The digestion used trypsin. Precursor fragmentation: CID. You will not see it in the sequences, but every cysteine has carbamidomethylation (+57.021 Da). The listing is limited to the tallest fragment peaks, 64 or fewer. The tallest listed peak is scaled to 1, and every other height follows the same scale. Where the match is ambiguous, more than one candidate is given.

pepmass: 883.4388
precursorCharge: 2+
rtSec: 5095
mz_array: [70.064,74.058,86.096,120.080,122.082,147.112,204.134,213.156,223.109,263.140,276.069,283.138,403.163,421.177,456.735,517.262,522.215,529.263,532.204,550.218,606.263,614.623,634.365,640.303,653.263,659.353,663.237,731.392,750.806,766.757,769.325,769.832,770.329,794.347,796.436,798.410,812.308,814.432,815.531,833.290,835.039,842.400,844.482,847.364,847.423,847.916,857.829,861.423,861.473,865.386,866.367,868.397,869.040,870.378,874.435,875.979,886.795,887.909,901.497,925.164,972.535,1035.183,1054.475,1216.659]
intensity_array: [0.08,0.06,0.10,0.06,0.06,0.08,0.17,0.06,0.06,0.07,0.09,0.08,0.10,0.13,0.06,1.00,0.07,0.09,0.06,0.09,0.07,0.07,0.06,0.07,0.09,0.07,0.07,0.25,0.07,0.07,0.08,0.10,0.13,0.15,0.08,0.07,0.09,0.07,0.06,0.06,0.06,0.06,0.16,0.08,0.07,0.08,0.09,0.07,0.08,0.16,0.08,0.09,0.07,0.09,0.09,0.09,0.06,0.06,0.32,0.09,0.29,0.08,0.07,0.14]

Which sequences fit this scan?
STTMEMIAGLTIPSEGK (prob. 99%)

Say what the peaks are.
ion	m/z
immonium P	70.064
immonium L/I	86.096
y1	147.112
y2	204.134
b4-H2O	403.163
b4	421.177
y5	517.262
b5-H2O	532.204
b5	550.218
y7	731.392
b7	794.347
y8	844.482
b8-H2O	847.364
b8	865.386
precursor-H2O++	874.435
y9	901.497
y10	972.535
y12	1216.659

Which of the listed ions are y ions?
y1, y2, y5, y7, y8, y9, y10 and y12.

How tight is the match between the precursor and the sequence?
The expected m/z is 883.4392, making the error -0.4 ppm.

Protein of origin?
ABC-type D-xylose/L-arabinose transporter (malK, I3R823), residues 43 to 59.

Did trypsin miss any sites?
None were missed.